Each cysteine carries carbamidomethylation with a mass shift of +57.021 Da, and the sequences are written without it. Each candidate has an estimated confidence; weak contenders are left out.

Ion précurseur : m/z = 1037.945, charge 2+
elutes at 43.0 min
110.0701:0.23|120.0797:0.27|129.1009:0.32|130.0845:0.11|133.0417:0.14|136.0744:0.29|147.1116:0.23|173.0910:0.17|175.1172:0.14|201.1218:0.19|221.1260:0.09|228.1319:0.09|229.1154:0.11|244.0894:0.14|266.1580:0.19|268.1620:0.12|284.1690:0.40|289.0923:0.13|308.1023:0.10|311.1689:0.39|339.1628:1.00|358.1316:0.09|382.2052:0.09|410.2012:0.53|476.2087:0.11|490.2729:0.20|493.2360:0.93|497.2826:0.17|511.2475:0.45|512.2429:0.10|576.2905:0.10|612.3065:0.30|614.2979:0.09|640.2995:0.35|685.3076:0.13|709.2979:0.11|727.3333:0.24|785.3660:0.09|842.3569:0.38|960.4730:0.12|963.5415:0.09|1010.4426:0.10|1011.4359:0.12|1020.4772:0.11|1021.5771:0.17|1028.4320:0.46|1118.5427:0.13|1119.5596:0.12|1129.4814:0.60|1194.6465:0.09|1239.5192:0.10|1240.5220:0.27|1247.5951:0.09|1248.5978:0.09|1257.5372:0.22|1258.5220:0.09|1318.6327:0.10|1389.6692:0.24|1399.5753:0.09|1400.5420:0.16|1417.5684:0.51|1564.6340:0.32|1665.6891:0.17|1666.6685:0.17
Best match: [Gln->pyro-Glu]-QNLATFCQTWDDDNVHK - 99%
PTMs: cyclisation to pyroglutamate on the N-terminus | Monoisotopic mass: 2073.8851 Da | Intensity explained: 71% | Precursor neutral mass: 2073.875 Da
Labelled peaks:
110.0701 → H immonium
120.0797 → F immonium
129.1009 → y1-H2O
130.0845 → y1-NH3
133.0417 → C(cam) immonium
147.1116 → y1
173.0910 → internal AT
228.1319 → internal NL
266.1580 → y2-H2O
284.1690 → y2
289.0923 → internal CQ
308.1023 → internal FC
311.1689 → a3
339.1628 → b3
382.2052 → a4
410.2012 → b4
493.2360 → b5-H2O
497.2826 → y4
511.2475 → b5
612.3065 → y5
640.2995 → b6-H2O
727.3333 → y6
842.3569 → y7
1028.4320 → y8
1129.4814 → y9
1239.5192 → y10-H2O
1240.5220 → y10-NH3
1257.5372 → y10
1400.5420 → y11-NH3
1417.5684 → y11
1564.6340 → y12
1665.6891 → y13

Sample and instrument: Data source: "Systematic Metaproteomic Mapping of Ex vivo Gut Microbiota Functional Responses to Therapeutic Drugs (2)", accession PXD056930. Conditions of this sample: organism: human gut metagenome; material: feces (ex vivo cultured gut microbiota). Protein digestion was performed with trypsin. Which instrument and fragmentation? Orbitrap Exploris 480 and HCD.